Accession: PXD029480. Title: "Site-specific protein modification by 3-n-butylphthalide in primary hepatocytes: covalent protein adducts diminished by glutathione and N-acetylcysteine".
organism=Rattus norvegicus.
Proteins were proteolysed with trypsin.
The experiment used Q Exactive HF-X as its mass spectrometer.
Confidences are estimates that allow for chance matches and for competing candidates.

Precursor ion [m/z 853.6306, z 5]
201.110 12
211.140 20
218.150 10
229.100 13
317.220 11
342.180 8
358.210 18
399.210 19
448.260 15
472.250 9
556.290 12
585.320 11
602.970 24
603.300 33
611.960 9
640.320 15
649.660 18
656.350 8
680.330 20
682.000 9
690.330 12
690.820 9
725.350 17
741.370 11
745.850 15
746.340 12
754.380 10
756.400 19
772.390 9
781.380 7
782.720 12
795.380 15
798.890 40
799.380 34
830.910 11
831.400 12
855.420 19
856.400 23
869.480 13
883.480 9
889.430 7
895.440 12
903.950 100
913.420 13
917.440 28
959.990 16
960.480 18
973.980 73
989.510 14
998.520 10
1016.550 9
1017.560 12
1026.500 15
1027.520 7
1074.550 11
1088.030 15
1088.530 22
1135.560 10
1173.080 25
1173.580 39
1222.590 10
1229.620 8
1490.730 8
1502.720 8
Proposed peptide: AFVTHGGAN(deam)GIYEAIHHGIPMIGIPLFGEQHDNIAHMVAK
Certainty: 0.98
Other candidates: none in contention
Elemental formula: C193H291N53O53S2; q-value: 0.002; Source protein: UDP-glucuronosyltransferase (Ugt2b35, F7FMW8); Organism: Rattus norvegicus; Measured neutral mass: 4263.117 Da; Order not fixed by the main ion series: A1-H5, G6-A8, Y12-I15, H16-G18, I22-G23, G28-Q30, N33-I34, A39-K40
Identified fragments: y2 at 218.150; int. PM at 229.100; y3 at 317.220; int. PLF at 358.210; y4 at 448.260; b5 at 556.290; y5 at 585.320; y16^3 at 602.970; y16^3+i at 603.300; b18^3 at 611.960; b19^3 at 649.660; y6 at 656.350; b20^3 at 682.000; y13^2 at 725.350; b8 at 741.370; y14^2 at 798.890; y15^2 at 855.420; b9 at 856.400; y8 at 883.480; y16-NH3^2 at 895.440; y16^2 at 903.950; b10 at 913.420; b18^2 at 917.440; y17^2 at 960.480; b19^2 at 973.980; y9 at 998.520; b11 at 1026.500; b21^2 at 1088.030; b21^2+i at 1088.530; y10 at 1135.560; b23^2 at 1173.080; b23^2+i at 1173.580; b24^2 at 1229.620; b15 at 1502.720